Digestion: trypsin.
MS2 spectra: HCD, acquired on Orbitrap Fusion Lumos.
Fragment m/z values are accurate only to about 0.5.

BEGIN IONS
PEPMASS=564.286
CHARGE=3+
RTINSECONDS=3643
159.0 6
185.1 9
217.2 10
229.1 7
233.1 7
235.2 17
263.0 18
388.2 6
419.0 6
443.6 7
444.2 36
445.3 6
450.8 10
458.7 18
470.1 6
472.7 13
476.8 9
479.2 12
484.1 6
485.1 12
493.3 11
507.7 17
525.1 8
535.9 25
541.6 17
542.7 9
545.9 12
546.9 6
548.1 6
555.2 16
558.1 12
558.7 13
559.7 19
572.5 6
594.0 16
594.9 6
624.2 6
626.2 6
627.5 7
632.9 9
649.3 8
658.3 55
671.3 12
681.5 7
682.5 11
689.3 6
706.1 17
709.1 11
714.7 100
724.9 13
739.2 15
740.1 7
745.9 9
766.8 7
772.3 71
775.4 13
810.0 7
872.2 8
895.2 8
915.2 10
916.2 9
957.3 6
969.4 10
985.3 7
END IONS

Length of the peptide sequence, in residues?
14 residues.

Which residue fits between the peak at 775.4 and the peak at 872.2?
For a gap of 96.8, the match is proline (P), with residue mass 97.1.

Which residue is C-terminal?
Lysine [K].

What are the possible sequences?
1) FDIQRDPLM[Oxidation]DPSLK	99%

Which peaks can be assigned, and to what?
235.2 a2, 263.0 b2, 388.2 b6²⁺, 444.2 y4, 445.3 y4 13C, 458.7 y8²⁺, 493.3 b8²⁺, 624.2 b10²⁺, 658.3 y11²⁺, 689.3 y6-NH3, 706.1 y6, 714.7 y12²⁺, 772.3 y13²⁺, 775.4 b6, 872.2 b7